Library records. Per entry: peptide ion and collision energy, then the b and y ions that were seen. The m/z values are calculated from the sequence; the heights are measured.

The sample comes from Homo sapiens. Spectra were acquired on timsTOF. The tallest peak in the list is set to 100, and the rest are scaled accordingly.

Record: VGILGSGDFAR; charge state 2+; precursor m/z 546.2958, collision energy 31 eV
{270.181, 13}(b3)  {383.265, 9}(b4)  {393.224, 27}(y3)  {440.287, 6}(b5)  {508.251, 10}(y4)  {565.273, 41}(y5)
{584.340, 10}(b7)  {652.305, 32}(y6)  {709.326, 100}(y7)  {822.410, 33}(y8)  {935.495, 7}(y9)  {992.516, 18}(y10)

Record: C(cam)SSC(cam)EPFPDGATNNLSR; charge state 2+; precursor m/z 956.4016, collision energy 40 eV
{489.278, 83}(y4)  {603.321, 53}(y5)  {624.175, 38}(b5)  {704.369, 63}(y6)  {721.228, 93}(b6)  {775.406, 48}(y7)
{832.427, 77}(y8)  {868.296, 68}(b7)  {947.454, 80}(y9)  {1044.507, 92}(y10)  {1288.628, 100}(y12)  {1309.482, 65}(b12)
{1417.671, 41}(y13)

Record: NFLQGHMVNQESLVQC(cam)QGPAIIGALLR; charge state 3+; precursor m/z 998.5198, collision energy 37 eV
{375.203, 62}(b3)  {401.287, 54}(y3)  {462.305, 80}(y9^2)  {472.324, 48}(y4)  {529.346, 46}(y5)  {585.280, 70}(b10^2)
{634.861, 74}(y12^2)  {642.430, 69}(y6)  {649.801, 85}(b11^2)  {693.317, 29}(b12^2)  {698.890, 70}(y13^2)  {748.424, 68}(y14^2)
{755.514, 56}(y7)  {799.393, 63}(b14^2)  {828.382, 43}(b7)  {863.422, 70}(b15^2)  {913.004, 65}(y17^2)  {923.604, 48}(y9)
{927.451, 55}(b8)  {943.438, 72}(b16^2)  {980.625, 68}(y10)  {1034.054, 38}(y19^2)  {1035.978, 45}(b18^2)  {1084.504, 61}(b19^2)
{1108.684, 63}(y11)  {1169.552, 46}(b10)  {1176.565, 30}(b21^2)  {1233.107, 38}(b22^2)  {1268.714, 47}(y12)  {1297.136, 43}(b24^2)
{1298.595, 35}(b11)  {1396.773, 38}(y13)  {1410.220, 100}(b26^2)  {1498.711, 22}(b13)

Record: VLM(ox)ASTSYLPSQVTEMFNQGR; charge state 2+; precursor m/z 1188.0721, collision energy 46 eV
{360.199, 100}(y3)  {474.242, 44}(y4)  {518.264, 49}(b5)  {619.312, 37}(b6)  {621.310, 84}(y5)  {706.344, 33}(b7)
{752.351, 43}(y6)  {869.407, 44}(b8)  {881.393, 23}(y7)  {982.441, 55}(y8)  {982.491, 61}(b9)  {1079.544, 50}(b10)
{1081.510, 68}(y9)  {1166.576, 29}(b11)  {1209.568, 24}(y10)  {1296.600, 80}(y11)  {1393.653, 21}(y12)  {1393.703, 42}(b13)
{1506.737, 40}(y13)  {1669.800, 44}(y14)